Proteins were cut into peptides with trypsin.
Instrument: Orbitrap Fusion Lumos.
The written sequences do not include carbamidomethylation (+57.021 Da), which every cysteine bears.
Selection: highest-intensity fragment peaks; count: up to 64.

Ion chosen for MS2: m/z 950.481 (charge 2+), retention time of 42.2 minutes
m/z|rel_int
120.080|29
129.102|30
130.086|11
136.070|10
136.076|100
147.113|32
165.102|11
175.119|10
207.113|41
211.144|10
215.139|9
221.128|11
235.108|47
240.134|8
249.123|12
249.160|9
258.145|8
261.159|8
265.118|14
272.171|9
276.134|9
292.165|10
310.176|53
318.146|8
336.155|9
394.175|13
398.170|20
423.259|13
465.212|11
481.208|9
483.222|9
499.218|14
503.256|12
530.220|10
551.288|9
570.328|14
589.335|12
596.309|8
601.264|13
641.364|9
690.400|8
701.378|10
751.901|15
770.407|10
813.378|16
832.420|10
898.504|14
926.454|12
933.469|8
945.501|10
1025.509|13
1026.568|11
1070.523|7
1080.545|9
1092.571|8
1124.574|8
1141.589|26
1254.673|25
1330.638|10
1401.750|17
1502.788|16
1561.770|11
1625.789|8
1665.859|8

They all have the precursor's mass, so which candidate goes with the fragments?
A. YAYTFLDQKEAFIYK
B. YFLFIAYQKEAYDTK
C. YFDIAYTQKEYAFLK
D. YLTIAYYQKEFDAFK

A, peptide YAYTFLDQKEAFIYK. In terms of matched b and y ions, the counts are 19 for A, 1 for B, 5 for C and 1 for D.

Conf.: 99%
Annotation: 120.080 = imm. F, 129.102 = y(1)-H2O+, 130.086 = y(1)-NH3+, 136.076 = imm. Y, 147.113 = y(1)+, 207.113 = a(2)+, 221.128 = internal TF-CO, 235.108 = b(2)+, 240.134 = internal KE-H2O, 249.123 = internal TF, 258.145 = internal KE, 261.159 = internal FL, 265.118 = internal YT, 292.165 = y(2)-H2O+, 310.176 = y(2)+, 318.146 = internal AYT-H2O, 336.155 = internal AYT, 398.170 = b(3)+, 423.259 = y(3)+, 481.208 = b(4)-H2O+, 483.222 = internal AYTF, 499.218 = b(4)+, 570.328 = y(4)+, 641.364 = y(5)+, 701.378 = y(11)++, 751.901 = y(12)++, 770.407 = y(6)+, 898.504 = y(7)+, 1026.568 = y(8)+, 1141.589 = y(9)+, 1254.673 = y(10)+, 1330.638 = b(11)+, 1401.750 = y(11)+, 1502.788 = y(12)+, 1665.859 = y(13)+